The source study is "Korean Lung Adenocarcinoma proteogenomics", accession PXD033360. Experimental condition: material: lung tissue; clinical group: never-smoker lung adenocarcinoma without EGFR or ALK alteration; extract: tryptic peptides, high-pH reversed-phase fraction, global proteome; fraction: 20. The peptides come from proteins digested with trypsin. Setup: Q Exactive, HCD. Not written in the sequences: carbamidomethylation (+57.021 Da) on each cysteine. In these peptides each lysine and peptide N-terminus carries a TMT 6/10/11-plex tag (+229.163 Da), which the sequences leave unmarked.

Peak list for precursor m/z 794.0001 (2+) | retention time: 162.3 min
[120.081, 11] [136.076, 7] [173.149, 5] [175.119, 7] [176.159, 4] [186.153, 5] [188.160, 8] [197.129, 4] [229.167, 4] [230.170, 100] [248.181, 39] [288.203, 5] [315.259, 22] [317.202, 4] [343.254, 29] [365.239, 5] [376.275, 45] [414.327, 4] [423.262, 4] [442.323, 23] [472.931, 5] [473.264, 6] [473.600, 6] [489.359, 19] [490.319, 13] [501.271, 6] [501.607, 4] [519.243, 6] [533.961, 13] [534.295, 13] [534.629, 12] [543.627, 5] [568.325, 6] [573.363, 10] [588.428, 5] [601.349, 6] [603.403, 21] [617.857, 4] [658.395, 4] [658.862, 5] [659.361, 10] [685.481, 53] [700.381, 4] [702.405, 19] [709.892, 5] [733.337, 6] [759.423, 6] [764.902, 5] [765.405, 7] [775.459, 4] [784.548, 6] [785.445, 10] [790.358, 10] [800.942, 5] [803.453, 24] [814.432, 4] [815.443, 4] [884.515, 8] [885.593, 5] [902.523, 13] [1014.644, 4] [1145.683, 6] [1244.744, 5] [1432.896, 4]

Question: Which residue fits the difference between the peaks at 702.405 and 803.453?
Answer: The gap comes to 101.048. The residue that fits is threonine (T), residue mass 101.048.

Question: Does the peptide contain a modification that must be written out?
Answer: Negative.

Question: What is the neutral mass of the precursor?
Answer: The neutral mass is 1585.986 Da, from (m/z − 1.00728) × 2.

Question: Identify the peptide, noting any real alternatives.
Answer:
1. IVMETVPVLK (99%)

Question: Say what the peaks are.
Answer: 197.129 = int(VP), 230.170 = intact tag, 315.259 = a1, 343.254 = b1, 376.275 = y1, 414.327 = a2, 442.323 = b2, 489.359 = y2, 573.363 = b3, 588.428 = y3, 685.481 = y4, 702.405 = b4, 775.459 = a5, 784.548 = y5, 785.445 = b5-H2O, 803.453 = b5, 884.515 = b6-H2O, 885.593 = y6, 902.523 = b6, 1014.644 = y7, 1145.683 = y8, 1244.744 = y9